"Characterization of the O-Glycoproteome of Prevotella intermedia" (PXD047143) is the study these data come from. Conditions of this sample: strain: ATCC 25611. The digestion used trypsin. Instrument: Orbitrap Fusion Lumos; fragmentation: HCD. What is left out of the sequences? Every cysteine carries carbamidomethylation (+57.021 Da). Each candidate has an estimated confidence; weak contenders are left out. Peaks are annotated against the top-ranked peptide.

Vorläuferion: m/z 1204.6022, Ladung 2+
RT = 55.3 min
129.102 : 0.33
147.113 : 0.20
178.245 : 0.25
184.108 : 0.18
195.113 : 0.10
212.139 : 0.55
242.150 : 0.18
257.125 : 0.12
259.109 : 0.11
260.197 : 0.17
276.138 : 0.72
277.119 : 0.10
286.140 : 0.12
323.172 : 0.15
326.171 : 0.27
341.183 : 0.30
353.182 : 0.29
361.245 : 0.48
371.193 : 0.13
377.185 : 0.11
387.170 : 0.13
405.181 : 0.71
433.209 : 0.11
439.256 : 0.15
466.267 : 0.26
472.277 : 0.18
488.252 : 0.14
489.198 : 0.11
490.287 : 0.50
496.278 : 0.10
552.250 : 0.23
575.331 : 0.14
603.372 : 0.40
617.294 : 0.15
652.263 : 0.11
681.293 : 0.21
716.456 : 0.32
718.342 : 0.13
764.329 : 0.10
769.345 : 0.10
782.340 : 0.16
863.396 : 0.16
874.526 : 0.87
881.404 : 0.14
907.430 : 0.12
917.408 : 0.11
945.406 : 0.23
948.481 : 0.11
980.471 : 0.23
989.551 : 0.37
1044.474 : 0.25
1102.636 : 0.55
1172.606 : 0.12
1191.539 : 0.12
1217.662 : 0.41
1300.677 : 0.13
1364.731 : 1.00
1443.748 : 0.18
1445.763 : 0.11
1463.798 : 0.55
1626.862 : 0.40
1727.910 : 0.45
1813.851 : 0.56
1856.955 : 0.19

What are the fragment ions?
[(1364.73, "y12"), (874.53, "y8"), (276.14, "b2"), (405.18, "b3"), (1463.80, "y13"), (1102.64, "y10"), (212.14, "b2-CH4SO"), (490.29, "y4"), (361.25, "y3"), (1727.91, "y15"), (1217.66, "y11"), (1626.86, "y14"), (603.37, "y5"), (989.55, "y9"), (129.10, "y1-H2O"), (716.46, "y6"), (341.18, "b3-CH4SO"), (1044.47, "b8"), (945.41, "b7"), (980.47, "b8-CH4SO"), (552.25, "b4"), (681.29, "b5"), (147.11, "y1"), (1856.96, "y16"), (472.28, "y4-H2O"), (260.20, "y2"), (782.34, "b6"), (617.29, "b5-CH4SO"), (488.25, "b4-CH4SO"), (881.40, "b7-CH4SO"), (718.34, "b6-CH4SO"), (387.17, "b3-H2O"), (286.14, "int(LDG)"), (1191.54, "b9"), (1172.61, "p-CH4SO 2+"), (917.41, "a7"), (377.19, "a3"), (259.11, "b2-NH3"), (277.12, "int(EF)"), (764.33, "b6-H2O")]

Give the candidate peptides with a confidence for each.
M[+15.9949]KEFETYVFDLDGTLLETLK (0.99)

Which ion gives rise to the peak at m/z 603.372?
The m/z 603.372 peak is y5, meaning the last 5 residues (LETLK), charge 1+.

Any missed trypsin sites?
1 in total, after K2.